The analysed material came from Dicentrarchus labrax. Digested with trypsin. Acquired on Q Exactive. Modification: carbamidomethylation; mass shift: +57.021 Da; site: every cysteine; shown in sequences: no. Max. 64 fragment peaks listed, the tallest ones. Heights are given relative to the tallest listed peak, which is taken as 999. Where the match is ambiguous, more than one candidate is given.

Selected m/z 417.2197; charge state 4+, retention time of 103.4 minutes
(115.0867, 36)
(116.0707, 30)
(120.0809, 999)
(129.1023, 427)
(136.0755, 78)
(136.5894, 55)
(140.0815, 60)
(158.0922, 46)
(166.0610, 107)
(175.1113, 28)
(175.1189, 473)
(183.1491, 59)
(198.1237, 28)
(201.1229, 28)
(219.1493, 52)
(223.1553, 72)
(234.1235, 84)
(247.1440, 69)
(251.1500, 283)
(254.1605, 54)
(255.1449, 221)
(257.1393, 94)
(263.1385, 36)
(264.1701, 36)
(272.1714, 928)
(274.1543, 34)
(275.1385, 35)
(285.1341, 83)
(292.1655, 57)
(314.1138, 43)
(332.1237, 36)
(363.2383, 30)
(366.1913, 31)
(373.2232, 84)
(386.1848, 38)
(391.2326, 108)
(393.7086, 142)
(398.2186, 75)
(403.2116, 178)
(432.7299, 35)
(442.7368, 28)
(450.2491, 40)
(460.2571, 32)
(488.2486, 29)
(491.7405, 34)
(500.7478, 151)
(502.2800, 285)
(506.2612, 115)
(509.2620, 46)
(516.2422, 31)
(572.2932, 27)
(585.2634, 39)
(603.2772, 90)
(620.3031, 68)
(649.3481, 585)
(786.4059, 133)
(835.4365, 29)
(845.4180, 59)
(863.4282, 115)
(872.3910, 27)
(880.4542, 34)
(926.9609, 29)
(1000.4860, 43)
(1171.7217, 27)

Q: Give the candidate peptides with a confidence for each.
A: KYVDNFLHFVMPR (0.99)

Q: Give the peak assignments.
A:
175.1189: y1
272.1714: y2
136.5894: y2²⁺
403.2116: y3
502.2800: y4
649.3481: y5
786.4059: y6
393.7086: y6²⁺
450.2491: y7²⁺
292.1655: b2
391.2326: b3
506.2612: b4
620.3031: b5
880.4542: b7
509.2620: b8²⁺
158.0922: y1-NH3
254.1605: y2-H2O
255.1449: y2-NH3
386.1848: y3-NH3
572.2932: y9-NH3²⁺
274.1543: b2-H2O
275.1385: b2-NH3
373.2232: b3-H2O
488.2486: b4-H2O
603.2772: b5-NH3
863.4282: b7-NH3
1000.4860: b8-NH3
500.7478: b8-NH3²⁺
264.1701: a2
363.2383: a3
219.1493: internal FV-CO
223.1553: internal LH-CO
247.1440: internal FV
251.1500: internal LH
257.1393: internal HF-CO
263.1385: internal YV
285.1341: internal HF
398.2186: internal FLH
120.0809: Imm-F
136.0755: Imm-Y

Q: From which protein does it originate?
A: Kynurenine 3-monooxygenase (KMO, A0A8C4GT33), residues 401 to 413 (not unique: other genes encoding it, 1).

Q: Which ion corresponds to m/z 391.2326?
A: m/z 391.2326 is due to b3, that is, the first 3 residues (KYV), charge 1+.

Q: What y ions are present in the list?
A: y1, y2, y3, y4, y5, y6 and y7.

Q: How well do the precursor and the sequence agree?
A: 0.0 ppm, based on a calculated m/z of 417.2197.